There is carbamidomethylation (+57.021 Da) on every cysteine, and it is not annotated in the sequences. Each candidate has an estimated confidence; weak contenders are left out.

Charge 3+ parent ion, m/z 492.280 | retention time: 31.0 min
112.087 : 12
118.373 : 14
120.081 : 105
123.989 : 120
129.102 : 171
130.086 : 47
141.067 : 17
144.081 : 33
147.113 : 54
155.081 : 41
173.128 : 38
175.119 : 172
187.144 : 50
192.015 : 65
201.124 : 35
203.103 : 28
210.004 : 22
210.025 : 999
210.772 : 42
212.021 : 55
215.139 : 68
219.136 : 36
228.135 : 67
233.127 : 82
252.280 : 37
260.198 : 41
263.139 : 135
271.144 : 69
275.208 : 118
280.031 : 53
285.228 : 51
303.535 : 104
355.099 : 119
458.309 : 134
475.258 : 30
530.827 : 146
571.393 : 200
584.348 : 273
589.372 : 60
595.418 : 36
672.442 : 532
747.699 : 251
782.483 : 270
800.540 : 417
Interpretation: IEGDPYKTILVAR (0.99)
Matched intensity: 31% | Bond coverage: 6 of 12 | Organism: Chlamydomonas reinhardtii
Matched peaks: {"y1": 175.119, "y4": 458.309, "y5": 571.393, "y6": 672.442, "y7": 800.540, "y9^2": 530.827, "a2": 215.139, "Imm-R-17": 112.087}

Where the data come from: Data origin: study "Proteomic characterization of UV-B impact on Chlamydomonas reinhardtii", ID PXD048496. The sample was taken from Chlamydomonas reinhardtii. Sample details: material: cells, membrane-enriched pellet; treatment: control (UV-B blocked); time: 16 h; medium: High Salt Medium. The protein sample was treated with trypsin for digestion. The mass spectrometer used for acquisition was Q Exactive HF.